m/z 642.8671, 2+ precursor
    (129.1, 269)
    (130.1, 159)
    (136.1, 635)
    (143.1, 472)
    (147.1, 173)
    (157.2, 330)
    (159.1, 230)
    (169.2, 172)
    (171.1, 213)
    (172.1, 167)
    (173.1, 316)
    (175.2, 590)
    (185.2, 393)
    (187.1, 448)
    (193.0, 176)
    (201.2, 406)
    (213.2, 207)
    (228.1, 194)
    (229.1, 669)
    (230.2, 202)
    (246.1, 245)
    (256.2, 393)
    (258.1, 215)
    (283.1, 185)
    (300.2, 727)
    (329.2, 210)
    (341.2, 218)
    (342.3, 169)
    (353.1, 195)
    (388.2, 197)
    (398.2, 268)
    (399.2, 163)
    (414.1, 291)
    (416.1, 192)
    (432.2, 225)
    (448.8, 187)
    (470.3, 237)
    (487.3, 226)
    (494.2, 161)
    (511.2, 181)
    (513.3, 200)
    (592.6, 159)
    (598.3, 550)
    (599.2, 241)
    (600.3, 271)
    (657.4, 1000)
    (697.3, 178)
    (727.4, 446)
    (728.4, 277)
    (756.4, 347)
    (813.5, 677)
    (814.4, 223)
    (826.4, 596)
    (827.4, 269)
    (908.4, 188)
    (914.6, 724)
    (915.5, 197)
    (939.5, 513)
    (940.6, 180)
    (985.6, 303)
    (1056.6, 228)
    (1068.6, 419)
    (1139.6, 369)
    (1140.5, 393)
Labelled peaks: 157.2 y1-H2O | 175.2 y1 | 201.2 a2 | 229.1 b2 | 300.2 b3 | 329.2 y6²⁺ | 398.2 y3-H2O | 470.3 y4-NH3 | 487.3 y4 | 511.2 b6-H2O | 600.3 y5 | 657.4 y6 | 756.4 y7 | 813.5 y8 | 814.4 y8 13C | 914.6 y9 | 915.5 y9 13C | 985.6 y10 | 1056.6 y11
Leading candidate: IDAATGVGLAQLR (99%)
Modifications: none | Monoisotopic mass: 1283.7197 Da | Error: -0.1 ppm | Share of listed intensity explained: 39% | Backbone bonds with an ion: 9 of 12 | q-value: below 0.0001 | Source protein: GTPase HflX (hflX, A0QVY1) | Taxon: Mycolicibacterium smegmatis | Residues whose order the peaks leave open: I1-D2, A10-L12

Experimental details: The material is from Mycolicibacterium smegmatis. The proteins were cleaved with trypsin. MS instrument: Orbitrap Fusion. Expect fragment mass errors of up to 0.5 m/z.